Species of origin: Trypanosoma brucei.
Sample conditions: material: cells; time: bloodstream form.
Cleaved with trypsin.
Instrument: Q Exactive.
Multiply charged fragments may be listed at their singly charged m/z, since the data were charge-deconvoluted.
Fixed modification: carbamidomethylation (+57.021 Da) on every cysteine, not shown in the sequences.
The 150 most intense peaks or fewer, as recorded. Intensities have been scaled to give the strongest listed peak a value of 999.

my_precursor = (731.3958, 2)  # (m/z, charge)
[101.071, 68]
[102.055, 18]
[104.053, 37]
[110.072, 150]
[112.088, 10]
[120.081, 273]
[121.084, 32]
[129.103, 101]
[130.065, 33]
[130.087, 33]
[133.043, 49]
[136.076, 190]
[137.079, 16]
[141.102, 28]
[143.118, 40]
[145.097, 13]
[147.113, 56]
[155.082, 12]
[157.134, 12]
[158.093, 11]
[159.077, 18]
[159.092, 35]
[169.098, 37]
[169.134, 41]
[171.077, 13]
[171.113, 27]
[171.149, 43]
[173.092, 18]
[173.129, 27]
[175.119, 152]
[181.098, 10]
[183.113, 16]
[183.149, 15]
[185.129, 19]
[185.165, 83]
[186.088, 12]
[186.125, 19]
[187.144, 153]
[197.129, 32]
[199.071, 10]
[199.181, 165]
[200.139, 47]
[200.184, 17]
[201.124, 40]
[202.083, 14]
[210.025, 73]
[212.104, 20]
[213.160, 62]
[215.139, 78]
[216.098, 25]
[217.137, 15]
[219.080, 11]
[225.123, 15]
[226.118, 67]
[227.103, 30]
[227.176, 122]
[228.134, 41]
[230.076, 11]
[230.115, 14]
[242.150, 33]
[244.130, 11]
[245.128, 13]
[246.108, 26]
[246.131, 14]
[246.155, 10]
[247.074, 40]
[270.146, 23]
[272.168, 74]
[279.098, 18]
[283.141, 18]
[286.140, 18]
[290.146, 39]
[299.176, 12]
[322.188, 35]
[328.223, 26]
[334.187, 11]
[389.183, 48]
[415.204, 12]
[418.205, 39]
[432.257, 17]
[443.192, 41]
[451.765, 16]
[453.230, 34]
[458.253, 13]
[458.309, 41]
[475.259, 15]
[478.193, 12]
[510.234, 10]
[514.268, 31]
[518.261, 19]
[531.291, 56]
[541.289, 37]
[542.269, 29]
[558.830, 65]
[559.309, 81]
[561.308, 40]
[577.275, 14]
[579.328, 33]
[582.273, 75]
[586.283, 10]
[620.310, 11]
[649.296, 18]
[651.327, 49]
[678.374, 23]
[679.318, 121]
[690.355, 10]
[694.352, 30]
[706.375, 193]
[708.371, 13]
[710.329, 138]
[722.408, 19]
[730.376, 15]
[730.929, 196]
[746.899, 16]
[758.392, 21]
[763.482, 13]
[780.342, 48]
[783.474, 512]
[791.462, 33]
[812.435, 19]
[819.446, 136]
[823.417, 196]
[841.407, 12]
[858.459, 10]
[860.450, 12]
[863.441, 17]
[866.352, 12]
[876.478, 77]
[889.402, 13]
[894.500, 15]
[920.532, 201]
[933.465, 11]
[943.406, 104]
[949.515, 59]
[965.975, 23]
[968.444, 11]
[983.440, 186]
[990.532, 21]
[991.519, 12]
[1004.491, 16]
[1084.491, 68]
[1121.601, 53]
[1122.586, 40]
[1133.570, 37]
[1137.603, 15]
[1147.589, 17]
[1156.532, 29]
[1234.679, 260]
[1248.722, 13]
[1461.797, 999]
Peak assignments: y1 +R at 175.12 | y2 +A at 246.16 | y4 +IV at 458.31 | y7 +PLD at 783.47 | y8 +H at 920.53 | y10 2+ +PV at 558.83 | b2 +(pyro)-QS at 199.07 | b4 +FP at 443.19 | b6 +VH at 679.32 | b9 +PLD at 1004.49 | y1-NH3 at 158.09 | y8-H2O 2+ at 451.77 | a2 at 171.08 | a6 at 651.33 | int(PVH) at 334.19 | Q immonium at 101.07 | H immonium at 110.07 | R-NH3 immonium at 112.09 | F immonium at 120.08 | F immonium isotope at 121.08
Assignment: (pyro)-QSFPVHPLDIVAR
Conf.: confident
Also possible: none found
Modifications: cyclisation to pyroglutamate on the N-terminus
Monoisotopic mass: 1460.7776 Da
Mass error: -0.4 ppm
Cleavages seen: 8 of 12
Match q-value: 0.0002
Protein's organism: Trypanosoma brucei